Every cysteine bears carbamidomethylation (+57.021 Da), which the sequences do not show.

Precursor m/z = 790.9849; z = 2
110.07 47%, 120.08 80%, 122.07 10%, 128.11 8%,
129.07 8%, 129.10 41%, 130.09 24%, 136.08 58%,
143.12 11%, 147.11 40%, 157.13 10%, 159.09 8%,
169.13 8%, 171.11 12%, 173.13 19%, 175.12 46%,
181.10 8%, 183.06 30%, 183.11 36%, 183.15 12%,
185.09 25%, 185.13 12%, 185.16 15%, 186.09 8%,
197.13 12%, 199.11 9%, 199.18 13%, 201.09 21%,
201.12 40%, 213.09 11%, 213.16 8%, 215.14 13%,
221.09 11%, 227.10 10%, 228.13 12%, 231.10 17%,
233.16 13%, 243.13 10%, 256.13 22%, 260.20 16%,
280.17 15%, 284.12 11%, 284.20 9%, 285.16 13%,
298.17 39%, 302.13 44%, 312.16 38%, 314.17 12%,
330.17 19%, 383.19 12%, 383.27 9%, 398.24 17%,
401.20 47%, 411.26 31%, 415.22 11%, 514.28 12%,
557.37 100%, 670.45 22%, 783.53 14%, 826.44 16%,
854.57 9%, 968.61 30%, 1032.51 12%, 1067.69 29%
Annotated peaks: 147.11 [y1 +K]; 260.20 [y2 +I]; 557.37 [y5 +PTV]; 670.45 [y6 +L]; 783.53 [y7 +L]; 854.57 [y8 +A]; 968.61 [y9 +N]; 1067.69 [y10 +V]; 201.12 [b2 +VT]; 330.17 [b3 +E]; 401.20 [b4 +A]; 514.28 [b5 +I]; 129.10 [y1-H2O]; 130.09 [y1-NH3]; 383.27 [y7-H2O^2]; 183.11 [b2-H2O]; 312.16 [b3-H2O]; 383.19 [b4-H2O]; 173.13 [a2]; 284.12 [internal TEA-H2O]; 284.20 [internal AIV]; 285.16 [internal VNA]; 302.13 [internal TEA]; 314.17 [internal EAI]; 398.24 [internal AIVN]; 411.26 [internal LPTV]; 415.22 [internal TEAI]
Putative IDs: {"VTEAIVNALLPTVIK": "99%"}
Chemical formula: C73H129N17O21; Calculated mass: 1579.9549 Da; Precursor mass error: +0.2 ppm; Share of listed intensity explained: 51%; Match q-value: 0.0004; Observed mass: 1579.955 Da; Residues the ladder does not order: V1-T2, P11-V13

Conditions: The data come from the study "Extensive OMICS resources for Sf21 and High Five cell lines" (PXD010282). Organisms in this study: Spodoptera frugiperda and Trichoplusia ni. Recorded for this sample: strain: Sf21; material: cells; extract: tryptic peptides, high pH reversed-phase prefractionated; method: MaxQuant Andromeda peak list, HCD FTMS. Proteolysis: trypsin. Note that fragments of known charge are reported as if singly charged.